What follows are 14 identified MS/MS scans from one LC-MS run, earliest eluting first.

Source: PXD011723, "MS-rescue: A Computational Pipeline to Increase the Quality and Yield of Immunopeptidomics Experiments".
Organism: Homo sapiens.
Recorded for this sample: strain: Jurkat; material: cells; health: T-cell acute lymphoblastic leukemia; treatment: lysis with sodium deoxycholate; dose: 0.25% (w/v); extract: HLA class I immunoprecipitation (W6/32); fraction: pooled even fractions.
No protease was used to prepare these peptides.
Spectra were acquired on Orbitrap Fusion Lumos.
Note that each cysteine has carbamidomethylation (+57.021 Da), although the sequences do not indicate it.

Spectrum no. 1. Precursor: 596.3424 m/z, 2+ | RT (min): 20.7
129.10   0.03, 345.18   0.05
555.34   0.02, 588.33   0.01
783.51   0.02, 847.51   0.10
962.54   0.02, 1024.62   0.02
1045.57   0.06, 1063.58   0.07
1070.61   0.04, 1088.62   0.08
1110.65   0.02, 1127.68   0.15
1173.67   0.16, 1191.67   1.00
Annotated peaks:
129.10 y1-H2O
345.18 b3
783.51 y7-CH4SO
847.51 y7
962.54 y8
1045.57 b9
1063.58 y9
1191.67 p
Peptide: KTDPKM(ox)LSKK
Probability: 90%
Order taken from the database: P4-K9

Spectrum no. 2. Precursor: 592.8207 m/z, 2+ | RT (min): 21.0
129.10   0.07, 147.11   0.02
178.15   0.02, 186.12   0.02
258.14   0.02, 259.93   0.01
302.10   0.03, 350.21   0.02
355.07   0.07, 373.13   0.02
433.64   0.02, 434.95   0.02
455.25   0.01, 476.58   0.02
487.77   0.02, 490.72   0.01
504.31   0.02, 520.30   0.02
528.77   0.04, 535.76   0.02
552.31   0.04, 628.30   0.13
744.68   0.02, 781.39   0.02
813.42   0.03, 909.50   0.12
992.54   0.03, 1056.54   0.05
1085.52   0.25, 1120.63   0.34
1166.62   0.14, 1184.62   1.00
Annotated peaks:
129.10 y1-H2O
147.11 y1
258.14 y2-H2O
455.25 b7++
528.77 y8++
781.39 b6
909.50 b7
1056.54 y8
Peptide: KM(ox)KETFKEK
Probability: 90%
Order taken from the database: M2-F6

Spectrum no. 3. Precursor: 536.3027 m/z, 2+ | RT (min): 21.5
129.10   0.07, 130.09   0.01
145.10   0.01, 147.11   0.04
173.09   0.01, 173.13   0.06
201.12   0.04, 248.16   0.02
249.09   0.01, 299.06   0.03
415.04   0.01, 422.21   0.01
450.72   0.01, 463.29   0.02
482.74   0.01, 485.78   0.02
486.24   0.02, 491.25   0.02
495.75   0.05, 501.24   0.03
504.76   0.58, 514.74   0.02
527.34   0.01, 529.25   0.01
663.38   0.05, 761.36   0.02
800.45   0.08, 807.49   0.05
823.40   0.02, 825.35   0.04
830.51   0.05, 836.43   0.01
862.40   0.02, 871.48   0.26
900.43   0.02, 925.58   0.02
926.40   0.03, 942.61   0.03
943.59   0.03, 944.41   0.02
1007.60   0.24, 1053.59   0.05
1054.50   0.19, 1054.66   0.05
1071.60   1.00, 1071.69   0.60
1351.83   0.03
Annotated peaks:
129.10 y1-H2O
130.09 y1-NH3
147.11 y1
173.13 a2
201.12 b2
422.21 y3
485.78 y8++
663.38 y5
800.45 y6
807.49 y7-CH4SO
871.48 y7
1071.60 p
Peptide: TVAHKIM(ox)QK
Probability: 90%
Order taken from the database: K5-I6, M7-Q8

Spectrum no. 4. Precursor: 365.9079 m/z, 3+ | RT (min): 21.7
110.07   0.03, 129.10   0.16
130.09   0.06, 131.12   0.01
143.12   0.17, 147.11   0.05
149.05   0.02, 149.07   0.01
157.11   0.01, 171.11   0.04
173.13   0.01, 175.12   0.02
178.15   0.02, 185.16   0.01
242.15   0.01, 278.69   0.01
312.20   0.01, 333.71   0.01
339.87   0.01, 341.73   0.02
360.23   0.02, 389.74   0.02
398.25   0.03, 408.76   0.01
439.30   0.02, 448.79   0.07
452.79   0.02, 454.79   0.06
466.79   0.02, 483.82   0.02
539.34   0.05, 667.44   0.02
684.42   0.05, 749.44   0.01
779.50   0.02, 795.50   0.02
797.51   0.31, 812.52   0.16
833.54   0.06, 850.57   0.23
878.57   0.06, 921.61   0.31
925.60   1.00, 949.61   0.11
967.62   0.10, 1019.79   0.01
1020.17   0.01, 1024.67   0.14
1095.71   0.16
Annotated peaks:
129.10 y1-H2O
130.09 y1-NH3
143.12 a2
147.11 y1
171.11 b2
242.15 int. IQ
278.69 y4++
360.23 p-NH3+++
398.25 y6-NH3++
454.79 y7-NH3++
466.79 b8-NH3++
539.34 y4-NH3
667.44 y5-NH3
795.50 y6-NH3
812.52 y6
921.61 a8
925.60 y7
949.61 b8
1024.67 y8
1095.71 p
Peptide: AVIQKPRRK
Probability: 99%
Order taken from the database: Q4-K5, P6-R8

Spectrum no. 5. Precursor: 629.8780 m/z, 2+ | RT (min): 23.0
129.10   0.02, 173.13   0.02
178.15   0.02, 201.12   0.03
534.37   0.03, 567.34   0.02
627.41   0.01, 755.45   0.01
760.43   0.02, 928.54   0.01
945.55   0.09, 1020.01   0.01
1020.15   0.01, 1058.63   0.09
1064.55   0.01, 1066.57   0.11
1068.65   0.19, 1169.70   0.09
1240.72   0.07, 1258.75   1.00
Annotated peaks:
173.13 a2
201.12 b2
627.41 b6
760.43 y7
945.55 y9
1058.63 y10
1068.65 b10
1169.70 b11
1258.75 p
Peptide: SLIGKKGQQKTA
Probability: 99%
Order taken from the database: S1-L2, G4-K5, G7-K10

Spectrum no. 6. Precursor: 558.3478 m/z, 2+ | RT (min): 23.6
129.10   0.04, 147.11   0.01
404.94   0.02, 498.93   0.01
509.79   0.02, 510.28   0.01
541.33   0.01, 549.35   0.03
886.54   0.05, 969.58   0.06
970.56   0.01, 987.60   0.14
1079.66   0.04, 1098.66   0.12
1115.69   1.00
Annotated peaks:
129.10 y1-H2O
147.11 y1
549.35 p-H2O++
886.54 y7
969.58 b8
970.56 y8-NH3
987.60 y8
1115.69 p
Peptide: KTLQRTLQK
Probability: 90%
Order taken from the database: L3-Q8

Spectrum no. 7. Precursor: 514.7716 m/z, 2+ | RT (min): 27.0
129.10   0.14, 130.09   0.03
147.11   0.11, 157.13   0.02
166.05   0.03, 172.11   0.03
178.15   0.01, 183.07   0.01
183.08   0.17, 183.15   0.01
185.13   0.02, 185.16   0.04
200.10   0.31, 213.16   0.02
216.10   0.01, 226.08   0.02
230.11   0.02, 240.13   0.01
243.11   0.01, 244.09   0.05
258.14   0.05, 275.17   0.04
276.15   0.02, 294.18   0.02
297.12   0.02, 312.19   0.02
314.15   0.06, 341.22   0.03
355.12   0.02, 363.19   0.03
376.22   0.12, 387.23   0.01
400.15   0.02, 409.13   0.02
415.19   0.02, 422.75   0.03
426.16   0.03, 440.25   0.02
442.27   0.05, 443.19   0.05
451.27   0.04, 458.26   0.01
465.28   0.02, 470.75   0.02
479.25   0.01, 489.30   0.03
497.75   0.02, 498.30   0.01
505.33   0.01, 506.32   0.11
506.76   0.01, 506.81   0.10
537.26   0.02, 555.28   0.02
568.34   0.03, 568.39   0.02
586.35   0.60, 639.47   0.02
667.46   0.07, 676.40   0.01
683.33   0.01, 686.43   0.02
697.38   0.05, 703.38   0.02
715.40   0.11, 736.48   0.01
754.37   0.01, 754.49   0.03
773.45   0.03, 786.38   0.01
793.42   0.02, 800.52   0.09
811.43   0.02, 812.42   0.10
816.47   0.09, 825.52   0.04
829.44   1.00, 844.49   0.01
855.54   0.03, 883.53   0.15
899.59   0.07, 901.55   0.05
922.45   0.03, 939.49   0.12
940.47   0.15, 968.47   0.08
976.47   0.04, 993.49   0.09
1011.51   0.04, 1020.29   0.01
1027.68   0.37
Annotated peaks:
129.10 y1-H2O
130.09 y1-NH3
147.11 y1
172.11 a2
183.08 b2-NH3
200.10 b2
216.10 int. NE-CO
226.08 int. NE-H2O
230.11 int. TQ
243.11 int. QN
244.09 int. NE
258.14 y2-NH3
275.17 y2
294.18 int. PLT-H2O
297.12 b3-NH3
312.19 int. PLT
314.15 b3
376.22 y3
415.19 a4
426.16 b4-NH3
440.25 int. PLTQ
443.19 b4
479.25 y8++
489.30 y4
568.34 y5-H2O
586.35 y5
715.40 y6
754.37 b7
811.43 y7-H2O
812.42 y7-NH3
829.44 y7
939.49 y8-H2O
940.47 y8-NH3
Peptide: AQNEPLTQK
Probability: 99%
Order taken from the database: none

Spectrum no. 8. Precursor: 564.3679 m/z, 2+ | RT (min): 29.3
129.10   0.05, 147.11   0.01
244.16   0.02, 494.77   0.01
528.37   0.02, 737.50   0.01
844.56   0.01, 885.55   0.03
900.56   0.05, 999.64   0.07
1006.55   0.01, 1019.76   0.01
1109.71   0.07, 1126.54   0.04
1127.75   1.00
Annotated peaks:
129.10 y1-H2O
147.11 y1
737.50 y6
844.56 b7
900.56 y7
999.64 y8
Peptide: KVYKLVIHK
Probability: 90%
Order taken from the database: K4-I7

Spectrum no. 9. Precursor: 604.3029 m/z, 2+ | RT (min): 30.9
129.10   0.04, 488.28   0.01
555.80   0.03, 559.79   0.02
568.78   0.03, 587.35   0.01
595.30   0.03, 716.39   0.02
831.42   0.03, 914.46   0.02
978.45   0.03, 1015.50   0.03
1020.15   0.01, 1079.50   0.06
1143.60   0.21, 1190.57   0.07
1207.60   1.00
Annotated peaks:
488.28 y4
587.35 y5
595.30 p-H2O++
716.39 y6
831.42 y7
914.46 y8-CH4SO
978.45 y8
1015.50 y9-CH4SO
1079.50 y9
1207.60 p
Peptide: KTM(ox)DEVIERA
Probability: 90%
Order taken from the database: I7-A10

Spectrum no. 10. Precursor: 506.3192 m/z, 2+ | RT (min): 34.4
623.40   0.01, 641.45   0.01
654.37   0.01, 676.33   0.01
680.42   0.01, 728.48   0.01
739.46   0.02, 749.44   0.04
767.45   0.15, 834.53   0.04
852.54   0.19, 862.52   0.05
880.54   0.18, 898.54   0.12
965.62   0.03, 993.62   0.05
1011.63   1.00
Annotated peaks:
623.40 b5
654.37 int. PRKQGS
680.42 b6
739.46 a7
749.44 b7-H2O
767.45 b7
852.54 a8
862.52 b8-H2O
880.54 b8
898.54 y8
1011.63 p
Peptide: LPRKQGSIL
Probability: 99%
Order taken from the database: P2-Q5

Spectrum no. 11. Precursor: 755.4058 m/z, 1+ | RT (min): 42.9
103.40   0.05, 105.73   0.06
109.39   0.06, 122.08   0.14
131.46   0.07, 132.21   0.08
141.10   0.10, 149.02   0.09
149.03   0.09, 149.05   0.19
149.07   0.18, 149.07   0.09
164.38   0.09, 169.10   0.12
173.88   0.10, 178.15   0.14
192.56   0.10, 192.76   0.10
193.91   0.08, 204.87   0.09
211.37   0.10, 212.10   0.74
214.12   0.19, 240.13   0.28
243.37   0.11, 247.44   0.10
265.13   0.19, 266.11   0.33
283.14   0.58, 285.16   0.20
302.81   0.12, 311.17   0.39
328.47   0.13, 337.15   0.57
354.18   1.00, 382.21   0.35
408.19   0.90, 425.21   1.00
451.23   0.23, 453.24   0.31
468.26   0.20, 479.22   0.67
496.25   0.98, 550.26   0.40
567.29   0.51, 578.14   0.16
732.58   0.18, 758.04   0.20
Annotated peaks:
141.10 int. PA-CO
169.10 int. PA
212.10 b2
214.12 int. AAA
240.13 int. PAA
283.14 b3
285.16 int. AAAA
311.17 int. PAAA
337.15 b4-NH3
354.18 b4
382.21 int. PAAAA
408.19 b5-NH3
425.21 b5
453.24 int. PAAAAA
468.26 a6
479.22 b6-NH3
496.25 b6
550.26 b7-NH3
567.29 b7
Peptide: NPAAAAAAV
Probability: 99%
Order taken from the database: N1-P2, A8-V9

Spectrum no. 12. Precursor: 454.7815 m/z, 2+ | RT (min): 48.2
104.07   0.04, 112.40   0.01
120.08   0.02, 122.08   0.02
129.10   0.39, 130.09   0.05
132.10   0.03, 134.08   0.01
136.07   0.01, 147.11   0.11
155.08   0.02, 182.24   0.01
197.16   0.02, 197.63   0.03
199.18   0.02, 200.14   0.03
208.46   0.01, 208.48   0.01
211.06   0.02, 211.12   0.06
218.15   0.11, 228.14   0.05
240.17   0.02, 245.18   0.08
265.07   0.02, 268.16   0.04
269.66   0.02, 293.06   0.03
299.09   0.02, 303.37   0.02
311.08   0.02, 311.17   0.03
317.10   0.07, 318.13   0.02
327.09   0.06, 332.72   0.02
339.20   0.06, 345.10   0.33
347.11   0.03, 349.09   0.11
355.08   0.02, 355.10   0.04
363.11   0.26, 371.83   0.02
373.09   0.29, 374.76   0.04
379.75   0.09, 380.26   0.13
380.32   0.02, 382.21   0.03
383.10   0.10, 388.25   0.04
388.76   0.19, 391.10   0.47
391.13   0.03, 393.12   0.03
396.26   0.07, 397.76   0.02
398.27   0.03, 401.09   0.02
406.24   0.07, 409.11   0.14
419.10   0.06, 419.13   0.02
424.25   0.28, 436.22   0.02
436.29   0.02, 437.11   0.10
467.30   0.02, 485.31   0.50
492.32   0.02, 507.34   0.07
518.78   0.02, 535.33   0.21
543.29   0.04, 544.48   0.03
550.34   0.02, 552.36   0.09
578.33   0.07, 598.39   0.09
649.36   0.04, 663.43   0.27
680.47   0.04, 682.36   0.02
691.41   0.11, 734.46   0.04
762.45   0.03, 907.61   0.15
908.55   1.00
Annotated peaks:
129.10 y1-H2O
130.09 y1-NH3
147.11 y1
155.08 a2
200.14 y2-H2O
218.15 y2
311.17 b3
388.25 y4
396.26 a4
406.24 b4-H2O
424.25 b4
485.31 y5
550.34 a6
578.33 b6
598.39 y6
691.41 b7
734.46 a8
762.45 b8
908.55 p
Peptide: (pyro)-QAKLPGIAK
Probability: 99%
Order taken from the database: Q1-K3

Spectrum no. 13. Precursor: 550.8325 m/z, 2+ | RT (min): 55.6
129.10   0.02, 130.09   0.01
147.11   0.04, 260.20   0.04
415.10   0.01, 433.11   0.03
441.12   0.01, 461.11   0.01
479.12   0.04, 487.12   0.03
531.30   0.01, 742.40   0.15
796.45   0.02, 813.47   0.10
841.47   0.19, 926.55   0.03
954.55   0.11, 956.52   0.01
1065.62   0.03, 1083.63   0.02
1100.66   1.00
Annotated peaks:
129.10 y1-H2O
130.09 y1-NH3
147.11 y1
260.20 y2
531.30 b5
742.40 b7
813.47 a8
841.47 b8
926.55 a9
954.55 b9
1100.66 p
Peptide: GLRGFPNVLK
Probability: 90%
Order taken from the database: G1-F5, P6-N7

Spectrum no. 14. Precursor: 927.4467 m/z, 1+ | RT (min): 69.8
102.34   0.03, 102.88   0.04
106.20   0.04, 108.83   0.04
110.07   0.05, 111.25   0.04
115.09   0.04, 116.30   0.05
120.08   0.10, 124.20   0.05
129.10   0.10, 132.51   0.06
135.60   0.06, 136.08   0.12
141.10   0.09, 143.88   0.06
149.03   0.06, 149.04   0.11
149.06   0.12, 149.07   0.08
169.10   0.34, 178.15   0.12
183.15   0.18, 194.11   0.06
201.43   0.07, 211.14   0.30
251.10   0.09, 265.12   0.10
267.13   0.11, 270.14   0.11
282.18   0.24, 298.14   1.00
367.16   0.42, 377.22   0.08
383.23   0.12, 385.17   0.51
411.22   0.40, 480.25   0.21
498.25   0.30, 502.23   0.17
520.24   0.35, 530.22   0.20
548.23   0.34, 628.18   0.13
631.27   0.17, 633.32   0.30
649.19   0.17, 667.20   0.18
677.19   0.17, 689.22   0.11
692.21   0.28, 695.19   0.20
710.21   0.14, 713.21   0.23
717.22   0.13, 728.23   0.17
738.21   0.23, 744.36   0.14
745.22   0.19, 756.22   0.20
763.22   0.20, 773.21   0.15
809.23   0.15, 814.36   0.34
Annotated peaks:
120.08 immonium F
136.08 immonium Y
183.15 a2
211.14 b2
267.13 y2
282.18 b3
298.14 int. PAE
383.23 a4
385.17 int. PAES
411.22 b4
480.25 b5-H2O
498.25 b5
548.23 int. PAESY
744.36 b7-H2O
814.36 y7
Peptide: IPAESYTF
Probability: 98%
Order taken from the database: T7-F8